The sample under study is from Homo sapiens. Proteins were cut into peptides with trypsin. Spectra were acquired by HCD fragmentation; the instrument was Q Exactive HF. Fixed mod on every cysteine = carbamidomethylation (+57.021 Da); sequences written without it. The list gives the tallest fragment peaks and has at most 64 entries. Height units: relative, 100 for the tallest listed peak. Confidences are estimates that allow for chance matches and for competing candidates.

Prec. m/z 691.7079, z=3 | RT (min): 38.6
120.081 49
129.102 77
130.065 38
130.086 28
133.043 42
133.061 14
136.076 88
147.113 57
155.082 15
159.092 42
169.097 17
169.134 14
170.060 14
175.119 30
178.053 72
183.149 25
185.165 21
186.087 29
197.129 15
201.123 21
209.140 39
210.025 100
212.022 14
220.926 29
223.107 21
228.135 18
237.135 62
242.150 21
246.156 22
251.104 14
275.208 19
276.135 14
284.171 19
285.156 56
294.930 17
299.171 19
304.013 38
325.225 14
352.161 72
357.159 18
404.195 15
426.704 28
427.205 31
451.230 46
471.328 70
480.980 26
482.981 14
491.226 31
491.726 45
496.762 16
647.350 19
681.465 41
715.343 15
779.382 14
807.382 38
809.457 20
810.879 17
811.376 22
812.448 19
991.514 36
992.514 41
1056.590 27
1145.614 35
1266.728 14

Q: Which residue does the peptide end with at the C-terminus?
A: K, that is, lysine.

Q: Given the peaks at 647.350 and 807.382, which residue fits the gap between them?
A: The step is 160.032; cysteine (C) with carbamidomethylation has residue mass 160.031 and matches it.

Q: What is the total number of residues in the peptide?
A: It has 18 residues.

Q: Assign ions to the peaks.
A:
y1 147.113
y2 275.208
y4 471.328
y6 681.465
y9 1056.590
y11 1266.728
b3 352.161
b4 451.230
b6 647.350
b7 807.382
b7++ 404.195
y1-H2O 129.102
y1-NH3 130.086
a7 779.382
internal PVK 325.225
internal PVC 357.159
imm(C(cam)) 133.043

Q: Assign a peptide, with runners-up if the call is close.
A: DVHVPVCPLCNTPIPVKK
Confidence: 99%

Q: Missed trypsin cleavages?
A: The chain stayed uncut after K17, which makes 1.